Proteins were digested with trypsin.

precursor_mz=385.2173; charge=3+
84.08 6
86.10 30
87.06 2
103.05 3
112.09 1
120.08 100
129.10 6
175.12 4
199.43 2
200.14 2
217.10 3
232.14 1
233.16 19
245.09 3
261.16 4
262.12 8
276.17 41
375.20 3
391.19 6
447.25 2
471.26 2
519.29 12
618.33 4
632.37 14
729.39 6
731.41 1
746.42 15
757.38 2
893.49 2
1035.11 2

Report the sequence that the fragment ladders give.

Given a precursor m/z of 385.2173 and a charge of 3+, the neutral mass equals 1152.630 Da.

Starting from water plus a proton (19.018), the y series reads from the C-terminus:
y1 175.12: +156.10 = R
y2 276.17: +101.05 = T
y3 391.19: +115.02 = D
y4 519.29: +128.10 = K
y5 632.37: +113.08 = L/I
y6 746.42: +114.05 = N
y7 893.49: +147.07 = F
Spacing between the final y ion and MH+: 260.15 = a gap (could be F + L/I, in either order)

Partial sequence: [260.15]FNLKDTR. L stands for leucine or isoleucine, which have the same mass.

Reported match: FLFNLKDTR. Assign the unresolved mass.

260.15 = FL (calculated 260.152)
Calculated mass 1152.629 Da; observed 1152.630 Da.

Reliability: almost certain
Peak labels: K-NH3 immonium = 84.08; L/I immonium = 86.10; N immonium = 87.06; R-NH3 immonium = 112.09; F immonium = 120.08; y1 = 175.12; a2 = 233.16; b2 = 261.16; int FN = 262.12; y2 = 276.17; int LFN = 375.20; y3 = 391.19; y7²⁺ = 447.25; int NLKD = 471.26; y4 = 519.29; b5-NH3 = 618.33; y5 = 632.37; y6-NH3 = 729.39; y6 = 746.42; y7 = 893.49